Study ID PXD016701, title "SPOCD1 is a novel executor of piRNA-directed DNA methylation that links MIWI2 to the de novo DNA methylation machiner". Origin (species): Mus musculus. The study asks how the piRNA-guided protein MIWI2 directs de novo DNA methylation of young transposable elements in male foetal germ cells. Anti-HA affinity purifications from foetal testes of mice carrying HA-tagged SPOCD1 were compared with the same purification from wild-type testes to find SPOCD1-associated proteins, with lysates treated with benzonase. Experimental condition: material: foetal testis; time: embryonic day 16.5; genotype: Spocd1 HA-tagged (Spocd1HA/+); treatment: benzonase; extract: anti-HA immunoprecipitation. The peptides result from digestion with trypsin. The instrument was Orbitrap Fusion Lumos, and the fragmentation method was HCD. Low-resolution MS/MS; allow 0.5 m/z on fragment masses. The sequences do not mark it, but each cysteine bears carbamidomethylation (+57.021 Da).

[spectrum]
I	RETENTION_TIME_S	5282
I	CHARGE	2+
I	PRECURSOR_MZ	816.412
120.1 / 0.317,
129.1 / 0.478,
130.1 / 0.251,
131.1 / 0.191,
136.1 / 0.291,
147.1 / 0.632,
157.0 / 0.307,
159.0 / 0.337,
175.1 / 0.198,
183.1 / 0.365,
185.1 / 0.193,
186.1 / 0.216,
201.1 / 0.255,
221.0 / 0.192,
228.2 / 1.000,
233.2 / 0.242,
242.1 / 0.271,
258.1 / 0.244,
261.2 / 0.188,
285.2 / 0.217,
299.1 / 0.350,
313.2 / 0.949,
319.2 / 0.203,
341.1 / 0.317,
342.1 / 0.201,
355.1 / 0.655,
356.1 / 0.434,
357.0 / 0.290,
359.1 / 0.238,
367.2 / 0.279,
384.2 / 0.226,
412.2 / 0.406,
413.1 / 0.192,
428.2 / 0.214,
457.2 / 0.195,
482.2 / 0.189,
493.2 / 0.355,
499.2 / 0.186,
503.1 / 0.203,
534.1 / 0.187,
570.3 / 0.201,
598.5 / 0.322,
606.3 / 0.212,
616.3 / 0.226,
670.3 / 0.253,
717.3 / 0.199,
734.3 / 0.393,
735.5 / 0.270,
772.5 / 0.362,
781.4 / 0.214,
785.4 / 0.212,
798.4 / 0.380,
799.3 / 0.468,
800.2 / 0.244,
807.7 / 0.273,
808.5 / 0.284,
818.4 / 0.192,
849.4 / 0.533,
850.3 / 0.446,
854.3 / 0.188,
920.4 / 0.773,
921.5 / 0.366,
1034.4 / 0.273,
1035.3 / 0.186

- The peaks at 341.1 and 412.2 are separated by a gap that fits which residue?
  The peaks are 71.1 apart, matching alanine (A) with residue mass 71.0.

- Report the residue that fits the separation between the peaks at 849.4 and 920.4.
  The distance between the peaks is 71.0, which fits the residue mass of alanine (A), 71.0.

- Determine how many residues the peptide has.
  The peptide is 16 residues long.

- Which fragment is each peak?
  175.1 = y1+; 319.2 = y3+; 493.2 = y5+; 606.3 = y6+; 734.3 = y7+; 849.4 = y8+; 920.4 = y9+; 1034.4 = y10+; 157.0 = b2+; 228.2 = b3+; 341.1 = b4+; 412.2 = b5+; 717.3 = y7-NH3+; 129.1 = a2+; 313.2 = a4+; 384.2 = a5+; 570.3 = a6+; 159.0 = Imm-W; 921.5 = y9+ 13C; 1035.3 = y10+ 13C

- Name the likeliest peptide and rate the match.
  1. VGALAWNADQLSSGSR 99%